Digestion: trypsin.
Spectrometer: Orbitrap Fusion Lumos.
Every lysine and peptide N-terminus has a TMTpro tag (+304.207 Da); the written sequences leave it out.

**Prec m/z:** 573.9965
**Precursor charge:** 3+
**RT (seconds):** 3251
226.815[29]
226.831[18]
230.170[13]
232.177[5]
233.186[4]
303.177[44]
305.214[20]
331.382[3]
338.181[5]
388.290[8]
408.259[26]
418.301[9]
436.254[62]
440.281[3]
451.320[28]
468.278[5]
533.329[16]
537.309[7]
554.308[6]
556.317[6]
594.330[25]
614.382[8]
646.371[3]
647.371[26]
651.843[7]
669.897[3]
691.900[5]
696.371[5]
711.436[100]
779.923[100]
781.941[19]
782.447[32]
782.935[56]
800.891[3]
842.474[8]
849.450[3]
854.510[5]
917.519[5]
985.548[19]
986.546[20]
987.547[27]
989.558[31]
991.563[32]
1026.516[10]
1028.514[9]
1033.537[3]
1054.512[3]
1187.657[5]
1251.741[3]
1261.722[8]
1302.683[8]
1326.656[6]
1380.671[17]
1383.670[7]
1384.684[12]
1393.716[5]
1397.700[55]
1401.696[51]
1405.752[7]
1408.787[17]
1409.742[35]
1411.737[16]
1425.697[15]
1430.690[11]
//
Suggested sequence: LDNMATKYR
Assignment confidence: strong
Runners-up: -
Theoretical neutral mass: 1718.9635 Da; Intensity explained: 12%; Observed mass: 1718.968 Da
Ion assignments: 338.181 [y(2)], 537.309 [y(6)²⁺], 1187.657 [y(7)], 594.330 [y(7)²⁺], 1302.683 [y(8)], 651.843 [y(8)²⁺], 418.301 [b(1)], 533.329 [b(2)], 647.371 [b(3)], 849.450 [b(5)], 691.900 [b(7)²⁺], 854.510 [y(4)-NH3], 305.214 [cleaved tag]